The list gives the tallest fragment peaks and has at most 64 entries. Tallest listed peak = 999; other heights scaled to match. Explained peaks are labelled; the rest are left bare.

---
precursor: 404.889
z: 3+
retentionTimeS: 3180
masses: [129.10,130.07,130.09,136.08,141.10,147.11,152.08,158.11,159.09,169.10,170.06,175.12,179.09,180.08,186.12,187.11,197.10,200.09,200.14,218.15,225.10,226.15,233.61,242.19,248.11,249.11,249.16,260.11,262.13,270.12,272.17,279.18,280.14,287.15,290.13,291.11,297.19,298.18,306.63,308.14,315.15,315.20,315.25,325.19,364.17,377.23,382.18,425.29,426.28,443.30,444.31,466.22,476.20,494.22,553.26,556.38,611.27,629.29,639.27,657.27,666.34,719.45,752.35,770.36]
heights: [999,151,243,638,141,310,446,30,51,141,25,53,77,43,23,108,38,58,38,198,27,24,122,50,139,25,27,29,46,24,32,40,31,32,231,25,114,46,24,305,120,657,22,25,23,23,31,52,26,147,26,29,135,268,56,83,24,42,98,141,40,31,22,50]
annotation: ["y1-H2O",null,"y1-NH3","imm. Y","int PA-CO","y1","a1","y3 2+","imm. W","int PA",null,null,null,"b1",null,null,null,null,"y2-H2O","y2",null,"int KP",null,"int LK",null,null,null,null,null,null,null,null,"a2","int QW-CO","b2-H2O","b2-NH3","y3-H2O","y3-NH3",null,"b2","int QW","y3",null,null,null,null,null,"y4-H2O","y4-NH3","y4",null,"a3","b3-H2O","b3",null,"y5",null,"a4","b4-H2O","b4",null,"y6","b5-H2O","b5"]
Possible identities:
  (ac)-HQWYLKPAK: 90%
Modifications: acetylation on the N-terminus | Formula: C59H85N15O13 | Cleavages seen: 8 of 8 | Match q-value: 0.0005 | Measured neutral mass: 1211.645 Da

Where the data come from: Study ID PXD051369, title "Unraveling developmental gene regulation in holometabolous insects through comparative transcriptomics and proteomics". The biological source of the sample is Bombyx mori. Enzyme: trypsin. Measured on Orbitrap Exploris 480 (HCD).